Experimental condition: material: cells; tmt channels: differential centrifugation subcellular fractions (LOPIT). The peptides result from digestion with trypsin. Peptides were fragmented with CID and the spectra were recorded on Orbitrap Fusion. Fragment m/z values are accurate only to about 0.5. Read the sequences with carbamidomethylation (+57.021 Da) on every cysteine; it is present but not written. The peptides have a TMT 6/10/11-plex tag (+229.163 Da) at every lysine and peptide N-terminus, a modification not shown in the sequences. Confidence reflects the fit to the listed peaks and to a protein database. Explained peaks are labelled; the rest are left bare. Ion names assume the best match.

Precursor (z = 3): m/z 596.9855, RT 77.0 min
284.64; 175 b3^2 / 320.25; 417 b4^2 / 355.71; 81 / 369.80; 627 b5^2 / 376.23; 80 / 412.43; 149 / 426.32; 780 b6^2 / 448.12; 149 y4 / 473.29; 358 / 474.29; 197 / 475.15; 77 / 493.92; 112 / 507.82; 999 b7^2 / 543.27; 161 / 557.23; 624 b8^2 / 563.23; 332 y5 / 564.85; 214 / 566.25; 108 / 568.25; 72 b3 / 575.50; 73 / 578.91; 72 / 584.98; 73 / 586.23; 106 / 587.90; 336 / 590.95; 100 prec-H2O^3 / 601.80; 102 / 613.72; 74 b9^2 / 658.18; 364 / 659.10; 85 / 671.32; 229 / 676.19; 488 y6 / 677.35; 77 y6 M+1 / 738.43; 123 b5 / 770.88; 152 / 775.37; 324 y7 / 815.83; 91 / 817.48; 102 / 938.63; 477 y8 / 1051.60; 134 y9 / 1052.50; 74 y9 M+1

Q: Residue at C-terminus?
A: R, that is, arginine.

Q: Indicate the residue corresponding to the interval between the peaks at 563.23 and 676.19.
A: The spacing of 112.96 matches leucine or isoleucine (L/I), whose residue mass is 113.08.

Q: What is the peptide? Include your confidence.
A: NSHAVIYVIDSADR
How sure: 99%

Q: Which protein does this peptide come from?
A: ADP-ribosylation factor 1 (PAPYR_8108, A0ABQ8UBF6), residues 118 to 131.

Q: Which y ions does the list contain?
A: y4, y5, y6, y7, y8 and y9.

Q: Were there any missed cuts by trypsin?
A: No missed sites.

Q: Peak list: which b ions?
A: b3, b4, b5, b6, b7, b8 and b9.